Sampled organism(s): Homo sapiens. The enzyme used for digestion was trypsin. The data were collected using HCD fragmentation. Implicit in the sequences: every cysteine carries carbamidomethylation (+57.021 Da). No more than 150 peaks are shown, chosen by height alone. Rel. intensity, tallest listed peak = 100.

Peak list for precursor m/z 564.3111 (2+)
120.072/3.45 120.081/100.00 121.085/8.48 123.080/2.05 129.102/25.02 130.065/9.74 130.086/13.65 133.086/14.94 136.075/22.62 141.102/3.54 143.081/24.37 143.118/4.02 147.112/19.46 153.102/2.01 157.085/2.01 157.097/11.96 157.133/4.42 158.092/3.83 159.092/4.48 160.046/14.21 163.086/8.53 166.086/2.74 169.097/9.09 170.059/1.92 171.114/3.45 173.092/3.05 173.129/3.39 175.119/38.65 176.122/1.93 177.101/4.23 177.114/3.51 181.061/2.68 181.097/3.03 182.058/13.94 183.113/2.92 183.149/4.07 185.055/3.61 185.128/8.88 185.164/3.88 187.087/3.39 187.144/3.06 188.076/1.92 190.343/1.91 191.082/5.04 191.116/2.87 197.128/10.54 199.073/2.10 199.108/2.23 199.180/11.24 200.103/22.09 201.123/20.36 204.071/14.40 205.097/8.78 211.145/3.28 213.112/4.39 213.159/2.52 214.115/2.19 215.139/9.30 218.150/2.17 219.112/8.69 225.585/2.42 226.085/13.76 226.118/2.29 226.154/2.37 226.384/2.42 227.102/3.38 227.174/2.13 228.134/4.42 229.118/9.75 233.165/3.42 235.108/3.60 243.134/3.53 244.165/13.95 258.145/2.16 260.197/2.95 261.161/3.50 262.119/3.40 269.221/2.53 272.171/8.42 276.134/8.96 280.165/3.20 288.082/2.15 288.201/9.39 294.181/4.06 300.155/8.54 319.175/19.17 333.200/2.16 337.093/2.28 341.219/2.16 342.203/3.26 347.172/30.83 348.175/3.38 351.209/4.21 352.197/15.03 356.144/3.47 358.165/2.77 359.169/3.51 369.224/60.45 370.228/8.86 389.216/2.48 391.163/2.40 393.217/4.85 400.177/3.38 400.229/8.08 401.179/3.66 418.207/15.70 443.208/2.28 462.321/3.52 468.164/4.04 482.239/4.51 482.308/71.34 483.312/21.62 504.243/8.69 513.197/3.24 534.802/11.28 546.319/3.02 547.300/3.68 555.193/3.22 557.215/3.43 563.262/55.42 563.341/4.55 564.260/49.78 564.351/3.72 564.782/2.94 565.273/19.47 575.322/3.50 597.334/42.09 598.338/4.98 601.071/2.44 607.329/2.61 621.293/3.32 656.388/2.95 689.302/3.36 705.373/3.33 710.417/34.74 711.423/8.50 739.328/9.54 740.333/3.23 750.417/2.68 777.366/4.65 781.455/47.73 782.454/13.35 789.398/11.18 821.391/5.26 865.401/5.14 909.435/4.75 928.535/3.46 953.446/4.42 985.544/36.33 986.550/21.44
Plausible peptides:
* [Carbamyl]-VGFALDLPPR (confidence 99%)
Explained intensity: 52%
Residues whose order the peaks leave open: none
Assigned peaks: imm F (120.081), y4 (482.308), y3 (369.224), y7 (781.455), y5 (597.334), y1 (175.119), y9 (985.544), y6 (710.417), b3 (347.172), b1 (143.081), b2 (200.103), y4 isotope (483.312), y9 isotope (986.550), int LD-CO (201.123), a3 (319.175), b4 (418.207), y3-NH3 (352.197), y7 isotope (782.454), int LD (229.118), int GFA (276.134), int AL (185.128), y3 isotope (370.228), int GF (205.097), int FA (219.112), int ALD (300.155), y6 isotope (711.423), imm F isotope (121.085), y2 (272.171), y5 isotope (598.338), int AL-CO (157.133), int GF-CO (177.101), int LP-CO (183.149), y1-NH3 (158.092), b3 isotope (348.175), int LP (211.145), int LDL (342.203), int FA-CO (191.116), int GFAL (389.216), y1 isotope (176.122)